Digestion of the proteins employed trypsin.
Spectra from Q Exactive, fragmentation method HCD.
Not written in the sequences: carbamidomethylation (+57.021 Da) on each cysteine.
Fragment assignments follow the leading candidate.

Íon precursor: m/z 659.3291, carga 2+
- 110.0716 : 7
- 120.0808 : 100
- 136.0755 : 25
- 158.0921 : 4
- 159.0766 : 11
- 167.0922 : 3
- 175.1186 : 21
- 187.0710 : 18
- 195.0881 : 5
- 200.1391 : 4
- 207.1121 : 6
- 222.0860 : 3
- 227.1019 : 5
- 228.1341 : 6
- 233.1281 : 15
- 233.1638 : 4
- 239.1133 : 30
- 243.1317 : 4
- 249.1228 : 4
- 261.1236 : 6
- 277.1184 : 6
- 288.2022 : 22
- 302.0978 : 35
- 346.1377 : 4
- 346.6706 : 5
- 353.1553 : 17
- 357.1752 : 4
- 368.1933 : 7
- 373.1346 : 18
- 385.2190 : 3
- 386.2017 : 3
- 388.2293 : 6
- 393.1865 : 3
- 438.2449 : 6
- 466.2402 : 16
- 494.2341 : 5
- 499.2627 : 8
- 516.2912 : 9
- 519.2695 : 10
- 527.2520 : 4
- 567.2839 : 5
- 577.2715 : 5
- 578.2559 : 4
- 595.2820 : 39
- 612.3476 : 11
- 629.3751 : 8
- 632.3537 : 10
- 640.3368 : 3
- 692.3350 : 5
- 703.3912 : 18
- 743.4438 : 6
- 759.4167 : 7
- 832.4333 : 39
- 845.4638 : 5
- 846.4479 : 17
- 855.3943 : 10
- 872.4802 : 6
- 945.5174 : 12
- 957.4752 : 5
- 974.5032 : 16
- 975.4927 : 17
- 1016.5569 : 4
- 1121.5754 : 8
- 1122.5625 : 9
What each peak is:
832.43: y8
302.10: b3
175.12: y1
187.07: b2
373.13: b4
703.39: y7
945.52: y9
159.08: a2
632.35: y6
519.27: y5
388.23: y4
1016.56: y10
158.09: y1-17
Likeliest peptide: DADAIEALMAAAR
Chance of being right: 99%
Elemental formula: C54H92N16O20S
Order not fixed by the main ion series: D1-A2